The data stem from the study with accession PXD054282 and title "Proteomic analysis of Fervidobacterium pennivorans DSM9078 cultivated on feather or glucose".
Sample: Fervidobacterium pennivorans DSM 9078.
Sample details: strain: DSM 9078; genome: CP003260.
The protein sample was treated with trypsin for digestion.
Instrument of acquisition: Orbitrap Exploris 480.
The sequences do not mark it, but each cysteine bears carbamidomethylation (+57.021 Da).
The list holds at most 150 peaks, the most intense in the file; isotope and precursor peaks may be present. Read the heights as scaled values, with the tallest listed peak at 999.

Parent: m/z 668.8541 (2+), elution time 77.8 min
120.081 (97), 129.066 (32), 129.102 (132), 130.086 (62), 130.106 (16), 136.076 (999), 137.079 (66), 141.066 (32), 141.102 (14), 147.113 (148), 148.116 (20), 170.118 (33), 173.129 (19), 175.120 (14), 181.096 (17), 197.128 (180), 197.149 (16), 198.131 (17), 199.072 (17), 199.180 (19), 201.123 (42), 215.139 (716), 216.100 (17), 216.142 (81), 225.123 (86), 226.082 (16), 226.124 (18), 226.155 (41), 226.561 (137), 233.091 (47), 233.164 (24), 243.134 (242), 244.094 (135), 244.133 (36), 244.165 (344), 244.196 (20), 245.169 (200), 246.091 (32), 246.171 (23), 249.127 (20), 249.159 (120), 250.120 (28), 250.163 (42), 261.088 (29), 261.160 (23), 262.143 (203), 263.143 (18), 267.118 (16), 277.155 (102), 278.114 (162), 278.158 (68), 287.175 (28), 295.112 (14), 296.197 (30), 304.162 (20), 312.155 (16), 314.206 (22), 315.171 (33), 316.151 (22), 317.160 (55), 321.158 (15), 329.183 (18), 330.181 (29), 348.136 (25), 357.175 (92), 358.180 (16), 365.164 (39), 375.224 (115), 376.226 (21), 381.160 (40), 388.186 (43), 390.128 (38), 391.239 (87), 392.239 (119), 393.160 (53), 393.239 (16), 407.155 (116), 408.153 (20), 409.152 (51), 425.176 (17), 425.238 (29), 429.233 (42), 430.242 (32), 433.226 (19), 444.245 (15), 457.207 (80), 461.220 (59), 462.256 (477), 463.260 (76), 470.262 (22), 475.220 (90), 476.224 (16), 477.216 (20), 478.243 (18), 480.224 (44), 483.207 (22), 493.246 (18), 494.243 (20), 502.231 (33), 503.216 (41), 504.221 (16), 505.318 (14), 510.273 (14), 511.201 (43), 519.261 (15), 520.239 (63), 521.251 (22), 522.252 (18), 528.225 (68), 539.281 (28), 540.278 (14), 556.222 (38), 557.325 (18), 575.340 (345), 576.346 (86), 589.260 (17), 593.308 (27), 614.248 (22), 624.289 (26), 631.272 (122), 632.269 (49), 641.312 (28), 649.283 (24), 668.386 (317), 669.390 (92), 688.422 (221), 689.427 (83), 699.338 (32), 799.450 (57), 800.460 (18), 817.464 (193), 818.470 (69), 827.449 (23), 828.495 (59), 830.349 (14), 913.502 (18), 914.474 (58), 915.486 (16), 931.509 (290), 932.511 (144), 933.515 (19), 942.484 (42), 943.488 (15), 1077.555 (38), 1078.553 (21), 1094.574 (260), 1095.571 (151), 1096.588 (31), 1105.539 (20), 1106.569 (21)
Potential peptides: {"ELYNEIISLDK": "50%", "ELYNEILSLDK": "50%"}
Mass alone cannot separate the I and L versions.
Precursor neutral mass: 1335.694 Da
Interpreted peaks under the best match: Y immonium = 136.076; a2 = 215.139; y4 = 462.256; y5 = 575.340; y8 = 931.509; y9 = 1094.574; b2 = 243.134; y6 = 688.422; y2 = 262.143; y7 = 817.464; internal-YN = 278.114; y9 isotope = 1095.571; y1 = 147.113; y8 isotope = 932.511; internal-NE = 244.094; y1-18 = 129.102; b5-18 = 631.272; internal-LY-28 = 249.159; internal-YNE = 407.155; y3 = 375.224; internal-LY = 277.155; internal-NEI = 357.175; b2-18 = 225.123; y5 isotope = 576.346; y6 isotope = 689.427; a2 isotope = 216.142; y4 isotope = 463.260; y7 isotope = 818.470; Y immonium isotope = 137.079; b4 = 520.239; y1-17 = 130.086; y8-17 = 914.474; y7-18 = 799.450; b3-18 = 388.186; internal-IS = 201.123; internal-ISLD = 429.233; internal-LY-28 isotope = 250.163; b4-17 = 503.216; y9-17 = 1077.555; b4-18 = 502.231; internal-IIS-18 = 296.197; internal-YN-28 = 250.120; y9-17^2 = 539.281; b5 = 649.283; internal-NEII = 470.262; internal-SLD = 316.151; internal-IIS = 314.206; y9-17 isotope = 1078.553; y3 isotope = 376.226; y1 isotope = 148.116; y8 2nd isotope = 933.515; internal-IS-28 = 173.129; b2-18 isotope = 226.124; y5-18 = 557.325; y8-18 = 913.502; y2 isotope = 263.143; y7-18 isotope = 800.460; internal-NE-28 = 216.100; internal-NE-18 = 226.082; y1-18 isotope = 130.106; y8-17 isotope = 915.486; internal-NEI isotope = 358.180; b4-17 isotope = 504.221; y4-18 = 444.245